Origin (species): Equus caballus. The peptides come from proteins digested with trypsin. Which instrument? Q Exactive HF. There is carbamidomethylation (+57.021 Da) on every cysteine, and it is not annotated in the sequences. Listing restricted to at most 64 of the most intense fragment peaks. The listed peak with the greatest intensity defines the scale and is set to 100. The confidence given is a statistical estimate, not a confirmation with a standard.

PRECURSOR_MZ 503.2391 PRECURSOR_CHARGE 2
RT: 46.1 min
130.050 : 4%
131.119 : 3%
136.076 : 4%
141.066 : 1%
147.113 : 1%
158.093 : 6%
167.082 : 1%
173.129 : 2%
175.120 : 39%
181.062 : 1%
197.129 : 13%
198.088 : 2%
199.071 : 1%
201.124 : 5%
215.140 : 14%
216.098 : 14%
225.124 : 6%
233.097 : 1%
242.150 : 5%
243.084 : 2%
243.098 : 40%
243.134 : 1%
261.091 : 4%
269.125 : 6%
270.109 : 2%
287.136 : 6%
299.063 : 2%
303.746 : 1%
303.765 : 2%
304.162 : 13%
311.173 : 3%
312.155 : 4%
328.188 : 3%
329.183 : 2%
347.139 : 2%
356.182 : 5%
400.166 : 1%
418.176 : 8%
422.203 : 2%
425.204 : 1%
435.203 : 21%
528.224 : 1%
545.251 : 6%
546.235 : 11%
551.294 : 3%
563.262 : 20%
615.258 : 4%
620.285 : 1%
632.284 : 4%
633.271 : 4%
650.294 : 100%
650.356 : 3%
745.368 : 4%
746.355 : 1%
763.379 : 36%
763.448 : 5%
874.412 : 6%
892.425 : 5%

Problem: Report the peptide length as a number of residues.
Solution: Residues: 8.

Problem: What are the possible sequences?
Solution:
#1 [Acetyl]-AELSQMER 99%

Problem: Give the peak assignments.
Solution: 158.093 [y(1)-NH3] | 173.129 [int LS-CO] | 175.120 [y(1)] | 198.088 [int SQ-H2O] | 201.124 [int LS] | 215.140 [int EL-CO] | 216.098 [int SQ] | 225.124 [int EL-H2O] | 233.097 [int ME-CO] | 243.098 [b(2)] | 243.134 [int EL] | 261.091 [int ME] | 287.136 [y(2)-NH3] | 304.162 [y(2)] | 311.173 [int LSQ-H2O] | 328.188 [a(3)] | 329.183 [int LSQ] | 347.139 [int SQM] | 356.182 [b(3)] | 418.176 [y(3)-NH3] | 425.204 [b(4)-H2O] | 435.203 [y(3)] | 545.251 [y(4)-H2O] | 546.235 [y(4)-NH3] | 563.262 [y(4)] | 632.284 [y(5)-H2O] | 633.271 [y(5)-NH3] | 650.294 [y(5)] | 745.368 [y(6)-H2O] | 746.355 [y(6)-NH3] | 763.379 [y(6)] | 874.412 [y(7)-H2O] | 892.425 [y(7)]

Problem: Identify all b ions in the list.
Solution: b2 and b3.

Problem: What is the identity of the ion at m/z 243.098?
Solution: The ion b(2) accounts for m/z 243.098: the first 2 residues (AE), charge 1+.